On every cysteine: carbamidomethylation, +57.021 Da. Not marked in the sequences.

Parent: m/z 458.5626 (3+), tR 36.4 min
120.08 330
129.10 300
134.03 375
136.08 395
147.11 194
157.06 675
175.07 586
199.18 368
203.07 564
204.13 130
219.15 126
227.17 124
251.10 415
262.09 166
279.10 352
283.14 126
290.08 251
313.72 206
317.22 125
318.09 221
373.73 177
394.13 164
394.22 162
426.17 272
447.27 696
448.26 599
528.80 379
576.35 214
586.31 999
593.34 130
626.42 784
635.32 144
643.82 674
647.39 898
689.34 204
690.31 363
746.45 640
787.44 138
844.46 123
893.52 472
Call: SDDYFVAKPGFK
Estimated confidence: 0.99
PTMs: none
Molecular formula: C65H92N14O19
Calculated monoisotopic mass: 1372.6663 Da
Precursor mass error: -0.3 ppm
Order not shown by the fragments: P9-F11
Matched peaks: 147.11: y(1), 448.26: y(4), 576.35: y(5), 647.39: y(6), 746.45: y(7), 373.73: y(7)^2+, 893.52: y(8), 447.27: y(8)^2+, 528.80: y(9)^2+, 586.31: y(10)^2+, 643.82: y(11)^2+, 203.07: b(2), 318.09: b(3), 129.10: y(1)-H2O, 175.07: a(2), 251.10: DY-CO internal, 279.10: DY internal, 394.13: DDY internal, 426.17: DYF internal, 120.08: imm. F, 136.08: imm. Y

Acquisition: The sample: run type: standard. Acquired with HCD fragmentation. Material: synthetic peptides.